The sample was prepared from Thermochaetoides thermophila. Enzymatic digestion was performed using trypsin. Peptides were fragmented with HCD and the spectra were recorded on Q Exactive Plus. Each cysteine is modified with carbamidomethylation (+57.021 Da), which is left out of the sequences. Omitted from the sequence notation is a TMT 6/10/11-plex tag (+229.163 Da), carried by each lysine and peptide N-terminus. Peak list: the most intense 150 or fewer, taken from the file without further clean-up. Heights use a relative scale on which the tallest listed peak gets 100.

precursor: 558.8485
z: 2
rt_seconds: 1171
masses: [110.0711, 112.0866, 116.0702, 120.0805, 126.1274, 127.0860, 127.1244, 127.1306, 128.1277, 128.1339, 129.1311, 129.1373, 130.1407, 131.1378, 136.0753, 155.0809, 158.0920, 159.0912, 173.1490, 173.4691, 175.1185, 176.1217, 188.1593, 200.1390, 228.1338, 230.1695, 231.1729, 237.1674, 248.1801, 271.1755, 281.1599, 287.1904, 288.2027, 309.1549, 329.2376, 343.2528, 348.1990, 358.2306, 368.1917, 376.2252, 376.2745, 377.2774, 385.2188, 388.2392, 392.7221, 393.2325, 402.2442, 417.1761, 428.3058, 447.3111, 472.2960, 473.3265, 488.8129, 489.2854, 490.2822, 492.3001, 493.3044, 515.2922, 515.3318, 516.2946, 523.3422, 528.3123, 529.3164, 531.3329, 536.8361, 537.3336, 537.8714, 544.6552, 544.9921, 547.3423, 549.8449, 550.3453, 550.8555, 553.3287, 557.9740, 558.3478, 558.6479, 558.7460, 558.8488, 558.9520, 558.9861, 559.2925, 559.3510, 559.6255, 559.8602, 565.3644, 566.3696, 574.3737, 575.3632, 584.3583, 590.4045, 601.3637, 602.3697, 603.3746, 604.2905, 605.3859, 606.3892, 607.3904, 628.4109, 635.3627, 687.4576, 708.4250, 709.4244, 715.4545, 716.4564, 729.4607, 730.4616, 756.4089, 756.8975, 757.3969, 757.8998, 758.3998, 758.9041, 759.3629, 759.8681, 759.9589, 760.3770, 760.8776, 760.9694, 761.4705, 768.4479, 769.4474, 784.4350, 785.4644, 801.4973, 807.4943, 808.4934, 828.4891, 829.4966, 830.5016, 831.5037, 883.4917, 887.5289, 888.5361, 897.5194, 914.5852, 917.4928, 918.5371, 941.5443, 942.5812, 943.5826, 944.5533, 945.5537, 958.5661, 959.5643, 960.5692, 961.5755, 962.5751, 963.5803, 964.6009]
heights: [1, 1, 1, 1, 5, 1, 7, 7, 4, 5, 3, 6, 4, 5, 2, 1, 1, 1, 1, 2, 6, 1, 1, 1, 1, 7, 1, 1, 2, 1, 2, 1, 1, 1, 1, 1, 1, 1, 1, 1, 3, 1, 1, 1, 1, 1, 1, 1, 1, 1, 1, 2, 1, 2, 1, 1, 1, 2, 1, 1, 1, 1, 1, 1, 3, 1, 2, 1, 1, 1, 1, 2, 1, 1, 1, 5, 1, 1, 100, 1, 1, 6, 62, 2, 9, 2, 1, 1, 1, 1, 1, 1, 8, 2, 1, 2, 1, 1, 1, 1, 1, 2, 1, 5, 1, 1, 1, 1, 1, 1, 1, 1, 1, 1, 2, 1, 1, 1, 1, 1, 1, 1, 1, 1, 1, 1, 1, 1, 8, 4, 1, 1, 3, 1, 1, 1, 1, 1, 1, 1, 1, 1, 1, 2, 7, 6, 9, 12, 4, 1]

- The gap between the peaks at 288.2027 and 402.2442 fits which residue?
  It works out to 114.0415, which fits asparagine (N) (residue mass 114.0429).

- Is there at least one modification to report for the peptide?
  Modifications to report: none.

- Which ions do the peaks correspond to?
  175.1185 y1; 288.2027 y2; 402.2442 y3; 515.3318 y4; 628.4109 y5; 729.4607 y6; 287.1904 b1; 388.2392 b2; 489.2854 b3; 602.3697 b4; 715.4545 b5; 829.4966 b6; 942.5812 b7; 158.0920 y1-NH3; 271.1755 y2-NH3; 385.2188 y3-NH3; 584.3583 b4-H2O; 574.3737 a4; 687.4576 a5; 801.4973 a6; 914.5852 a7; 549.8449 prec-H2O++; 558.8488 prec++; 112.0866 immonium R-NH3; 230.1695 intact tag; 126.1274 tag reporter; 127.1244 tag reporter; 127.1306 tag reporter; 128.1277 tag reporter; 128.1339 tag reporter; 129.1311 tag reporter; 129.1373 tag reporter; 130.1407 tag reporter; 131.1378 tag reporter; 176.1217 y1 isotope; 231.1729 intact tag isotope; 550.3453 prec-H2O++ isotope; 603.3746 b4 isotope; 716.4564 b5 isotope; 730.4616 y6 isotope; 830.5016 b6 isotope; 831.5037 b6 2nd isotope; 943.5826 b7 isotope

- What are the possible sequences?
  GTTLINIR
Estimated confidence: confident, 99%
Also possible: -

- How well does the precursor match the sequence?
  The error is -3.7 ppm, given a calculated m/z of 558.8506.

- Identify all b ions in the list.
  b1, b2, b3, b4, b5, b6 and b7.

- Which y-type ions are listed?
  y1, y2, y3, y4, y5 and y6.